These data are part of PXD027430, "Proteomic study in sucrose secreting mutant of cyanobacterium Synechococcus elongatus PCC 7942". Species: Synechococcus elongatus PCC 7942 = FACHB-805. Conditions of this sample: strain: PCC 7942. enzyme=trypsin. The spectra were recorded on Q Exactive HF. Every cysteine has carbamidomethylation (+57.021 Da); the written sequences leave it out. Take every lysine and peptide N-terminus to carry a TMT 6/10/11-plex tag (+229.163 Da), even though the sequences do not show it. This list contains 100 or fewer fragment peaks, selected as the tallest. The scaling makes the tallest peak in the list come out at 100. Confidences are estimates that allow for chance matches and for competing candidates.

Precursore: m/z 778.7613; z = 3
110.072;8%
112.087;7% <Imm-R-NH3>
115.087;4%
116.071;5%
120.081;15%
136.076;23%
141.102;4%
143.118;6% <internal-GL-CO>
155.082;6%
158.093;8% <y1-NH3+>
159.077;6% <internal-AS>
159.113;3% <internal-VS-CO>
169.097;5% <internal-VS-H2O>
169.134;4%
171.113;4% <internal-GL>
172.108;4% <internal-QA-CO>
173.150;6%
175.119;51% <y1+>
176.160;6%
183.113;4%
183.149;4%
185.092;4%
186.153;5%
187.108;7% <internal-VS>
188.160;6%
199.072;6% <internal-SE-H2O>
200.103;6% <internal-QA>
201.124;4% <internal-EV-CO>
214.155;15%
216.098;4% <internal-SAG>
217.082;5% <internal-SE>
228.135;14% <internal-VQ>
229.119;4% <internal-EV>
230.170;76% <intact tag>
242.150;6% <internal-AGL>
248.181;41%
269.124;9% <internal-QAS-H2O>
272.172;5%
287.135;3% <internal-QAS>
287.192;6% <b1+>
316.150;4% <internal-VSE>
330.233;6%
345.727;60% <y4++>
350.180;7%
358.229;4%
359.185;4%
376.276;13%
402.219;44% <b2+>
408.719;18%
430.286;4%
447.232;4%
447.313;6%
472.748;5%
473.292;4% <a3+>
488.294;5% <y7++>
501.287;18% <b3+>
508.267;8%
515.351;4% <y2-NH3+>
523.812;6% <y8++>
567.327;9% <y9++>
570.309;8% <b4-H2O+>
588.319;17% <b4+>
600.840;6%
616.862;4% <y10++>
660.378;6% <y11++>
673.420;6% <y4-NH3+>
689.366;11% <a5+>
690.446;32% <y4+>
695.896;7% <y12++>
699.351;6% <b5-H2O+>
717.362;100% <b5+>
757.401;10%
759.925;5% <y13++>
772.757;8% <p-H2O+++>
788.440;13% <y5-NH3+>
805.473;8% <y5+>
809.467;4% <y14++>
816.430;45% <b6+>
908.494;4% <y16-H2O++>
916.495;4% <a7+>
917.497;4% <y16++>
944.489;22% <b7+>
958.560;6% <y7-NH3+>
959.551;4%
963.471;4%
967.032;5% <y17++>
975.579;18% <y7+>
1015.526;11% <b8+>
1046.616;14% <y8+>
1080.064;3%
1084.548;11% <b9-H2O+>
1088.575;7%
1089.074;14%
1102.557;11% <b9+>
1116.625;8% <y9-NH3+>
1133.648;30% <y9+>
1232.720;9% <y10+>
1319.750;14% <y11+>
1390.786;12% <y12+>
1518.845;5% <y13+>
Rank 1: GDVSEVQASVSAGLDSAKR, 99%
Precursor mass error: +1.2 ppm
Matched intensity: 75%
Source protein: Carboxysome shell protein CcmK2 (ccmK2, Q03511)
Protein positions: 48-66
Taxon: Synechococcus elongatus